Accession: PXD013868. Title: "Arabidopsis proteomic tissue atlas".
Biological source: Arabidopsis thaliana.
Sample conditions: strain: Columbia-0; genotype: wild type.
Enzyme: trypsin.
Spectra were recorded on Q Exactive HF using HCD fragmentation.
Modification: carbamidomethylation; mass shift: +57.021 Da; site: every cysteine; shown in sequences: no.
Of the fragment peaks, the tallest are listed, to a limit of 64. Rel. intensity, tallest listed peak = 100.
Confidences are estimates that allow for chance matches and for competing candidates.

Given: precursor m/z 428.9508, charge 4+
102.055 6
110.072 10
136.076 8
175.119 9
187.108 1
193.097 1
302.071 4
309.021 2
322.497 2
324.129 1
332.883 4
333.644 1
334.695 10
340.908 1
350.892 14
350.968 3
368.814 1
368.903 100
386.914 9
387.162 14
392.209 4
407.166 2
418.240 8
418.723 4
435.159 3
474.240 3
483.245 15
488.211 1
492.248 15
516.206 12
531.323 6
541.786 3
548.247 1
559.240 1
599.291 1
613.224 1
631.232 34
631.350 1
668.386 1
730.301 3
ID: RDDEDVEADHLKDR (0.99)
Elemental formula: C68H109N23O29; Theoretical neutral mass: 1711.7762 Da; Intensity explained: 49%; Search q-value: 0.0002; Stretches of unproven order: R1-D3, E7-A8, K12-D13
Peak labels: 102.06 (Imm-E); 110.07 (Imm-H); 175.12 (y1+); 324.13 (internal-ADH); 334.70 (y5++); 387.16 (b3+); 392.21 (y6++); 418.24 (y3+); 418.72 (y7-H2O++); 483.25 (y8-H2O++); 488.21 (a4+); 492.25 (y8++); 516.21 (b4+); 531.32 (y4+); 541.79 (y9++); 599.29 (y10++); 613.22 (b5-H2O+); 631.23 (b5+); 668.39 (y5+); 730.30 (b6+)